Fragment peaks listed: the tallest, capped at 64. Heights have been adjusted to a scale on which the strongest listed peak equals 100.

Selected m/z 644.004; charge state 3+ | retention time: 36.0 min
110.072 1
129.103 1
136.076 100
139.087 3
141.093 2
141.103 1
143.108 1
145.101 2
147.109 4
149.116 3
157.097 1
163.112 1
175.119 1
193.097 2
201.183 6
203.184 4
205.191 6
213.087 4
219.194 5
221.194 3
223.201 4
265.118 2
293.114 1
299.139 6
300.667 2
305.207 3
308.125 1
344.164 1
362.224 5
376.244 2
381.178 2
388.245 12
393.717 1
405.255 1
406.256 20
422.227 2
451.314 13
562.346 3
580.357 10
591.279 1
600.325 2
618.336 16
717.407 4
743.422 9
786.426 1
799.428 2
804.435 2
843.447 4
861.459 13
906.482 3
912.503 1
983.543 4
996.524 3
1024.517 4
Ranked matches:
  (itraq8)-TPDVSGYYYEK(itraq8) (99%)
Modifications: an iTRAQ 8-plex tag on the N-terminus and an iTRAQ 8-plex tag on K11
Formula: C75[13C]14H132N18[15N]2O27
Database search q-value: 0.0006
Taxon: Capra hircus
Residues the ladder does not order: P2-D3
Ions assigned: imm. Y at 136.08, PD internal at 213.09, YE-CO internal at 265.12, YE internal at 293.11, b(1) at 406.26, y(1) at 451.31, y(2)-H2O at 562.35, y(2) at 580.36, b(3)-H2O at 600.33, b(3) at 618.34, b(4) at 717.41, y(3) at 743.42, b(5)-H2O at 786.43, b(5) at 804.44, b(6)-H2O at 843.45, b(6) at 861.46, y(4) at 906.48, a(7) at 996.52, b(7) at 1024.52

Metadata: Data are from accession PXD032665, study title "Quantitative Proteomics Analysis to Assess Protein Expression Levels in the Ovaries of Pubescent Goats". Organism: Capra hircus. The protein sample was treated with trypsin for digestion. Source instrument: Q Exactive HF.